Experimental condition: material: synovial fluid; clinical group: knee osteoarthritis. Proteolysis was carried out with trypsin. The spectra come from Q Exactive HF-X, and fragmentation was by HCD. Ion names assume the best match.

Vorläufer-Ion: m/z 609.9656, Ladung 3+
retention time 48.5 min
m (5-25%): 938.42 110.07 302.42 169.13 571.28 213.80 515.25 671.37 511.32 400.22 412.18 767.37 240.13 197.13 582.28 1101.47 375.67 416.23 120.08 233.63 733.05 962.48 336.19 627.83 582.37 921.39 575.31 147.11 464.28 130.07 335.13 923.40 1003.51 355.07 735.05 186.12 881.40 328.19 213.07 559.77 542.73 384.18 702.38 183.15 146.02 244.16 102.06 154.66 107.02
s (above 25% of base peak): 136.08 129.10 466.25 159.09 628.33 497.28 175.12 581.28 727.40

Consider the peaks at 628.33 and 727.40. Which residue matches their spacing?
The step is 99.07; valine (V) has residue mass 99.07 and matches it.

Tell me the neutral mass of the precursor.
The calculation (m/z − 1.00728) × 3 returns 1826.875 Da.

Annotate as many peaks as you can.
175.12 y1 +R | 466.25 y4 +GPH | 233.63 y4 2+ | 581.28 y5 +N(deam) | 767.37 y6 +W | 384.18 y6 2+ | 881.40 y7 +N | 938.42 y8 +G | 1101.47 y9 +Y | 400.22 b4 | 515.25 b5 +D | 628.33 b6 +I | 727.40 b7 +V | 375.67 y6-NH3 2+ | 921.39 y8-NH3 | 542.73 y9-NH3 2+ | 186.12 int. GK | 328.19 int. VDI | 335.13 int. YGN | 110.07 Imm-H | 136.08 Imm-Y | 159.09 Imm-W

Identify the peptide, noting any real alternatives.
DGKVDIVYGNWN(deam)GPHR
Estimated probability: 0.99

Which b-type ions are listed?
b4, b5, b6 and b7.

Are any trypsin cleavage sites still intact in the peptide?
1 skipped, after K3.

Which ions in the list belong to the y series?
y1, y4, y5, y6, y7, y8 and y9.

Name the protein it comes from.
Cartilage acidic protein 1 (CRTAC1, Q9NQ79), residues 303 to 318.